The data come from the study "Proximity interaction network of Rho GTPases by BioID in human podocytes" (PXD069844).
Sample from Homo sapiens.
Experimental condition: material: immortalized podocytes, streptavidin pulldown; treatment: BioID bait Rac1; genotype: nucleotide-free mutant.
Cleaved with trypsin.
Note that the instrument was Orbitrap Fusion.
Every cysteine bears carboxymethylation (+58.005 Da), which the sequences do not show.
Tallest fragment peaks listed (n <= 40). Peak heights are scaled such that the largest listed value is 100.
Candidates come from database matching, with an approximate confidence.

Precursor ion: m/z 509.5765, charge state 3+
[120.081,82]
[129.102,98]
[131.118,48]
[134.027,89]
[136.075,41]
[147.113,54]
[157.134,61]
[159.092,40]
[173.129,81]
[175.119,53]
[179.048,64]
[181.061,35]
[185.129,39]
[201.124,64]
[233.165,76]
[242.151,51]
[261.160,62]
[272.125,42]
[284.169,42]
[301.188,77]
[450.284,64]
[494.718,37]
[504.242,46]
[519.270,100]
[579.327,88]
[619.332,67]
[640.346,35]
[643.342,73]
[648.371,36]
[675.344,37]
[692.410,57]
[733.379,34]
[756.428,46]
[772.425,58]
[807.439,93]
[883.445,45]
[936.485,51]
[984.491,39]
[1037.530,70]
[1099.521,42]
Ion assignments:
y1 147.113
y3 450.284
y4 579.327
y5 692.410
y6 807.439
y7 936.485
y8 1037.530
y8^2+ 519.270
y10^2+ 619.332
y1-H2O 129.102
a1 134.027
imm(F) 120.081
Candidate: CQSLTEDLEFRK (prob. 0.99)
Calculated mass: 1525.7083 Da; Precursor mass error: -0.4 ppm; Explained intensity: 39%; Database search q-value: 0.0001; Order not shown by the fragments: C1-Q2, S3-L4, F10-R11
Probable co-eluting peptide: LQALDTGWNELHK, charge 3, m/z 508.93; its peaks: b2 242.151, y5 640.346, y7 883.445, y8 984.491, y9 1099.521